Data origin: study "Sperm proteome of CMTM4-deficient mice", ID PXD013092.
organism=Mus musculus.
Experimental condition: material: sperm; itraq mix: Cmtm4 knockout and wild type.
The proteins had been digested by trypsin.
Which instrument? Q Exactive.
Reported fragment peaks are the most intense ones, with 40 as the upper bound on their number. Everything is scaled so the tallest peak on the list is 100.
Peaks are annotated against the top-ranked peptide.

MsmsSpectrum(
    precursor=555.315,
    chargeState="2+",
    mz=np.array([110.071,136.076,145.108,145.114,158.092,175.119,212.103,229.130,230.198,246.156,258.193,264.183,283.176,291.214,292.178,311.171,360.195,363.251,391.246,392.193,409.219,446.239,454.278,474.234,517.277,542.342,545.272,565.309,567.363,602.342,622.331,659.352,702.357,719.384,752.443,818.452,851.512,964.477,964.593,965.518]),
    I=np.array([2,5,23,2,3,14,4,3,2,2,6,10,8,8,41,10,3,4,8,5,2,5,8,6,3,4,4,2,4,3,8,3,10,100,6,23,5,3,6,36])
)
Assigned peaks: 136.076 Imm-Y; 145.108 tag ion; 158.092 y1-17; 175.119 y1; 212.103 PGG internal; 229.130 y2-17; 246.156 y2; 264.183 a1; 292.178 b1; 311.171 VPGG internal; 360.195 y7^2; 363.251 a2; 391.246 b2; 392.193 y3-17; 409.219 y3; 474.234 PGGVY internal; 545.272 PGGVYA internal; 565.309 y5; 602.342 b5; 622.331 y6; 702.357 y7-17; 719.384 y7; 818.452 y8
Interpretation: (itraq4)-FVPGGVYAR
Match probability: 99%
Molecular formula: C50[13C]3H80N13[15N]O12; Monoisotopic mass: 1108.6151 Da; Explained intensity: 73%; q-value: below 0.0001; Protein match: PGAP2-interacting protein (Cwh43, Q91YL7); Taxon: Mus musculus; Neutral mass: 1108.615 Da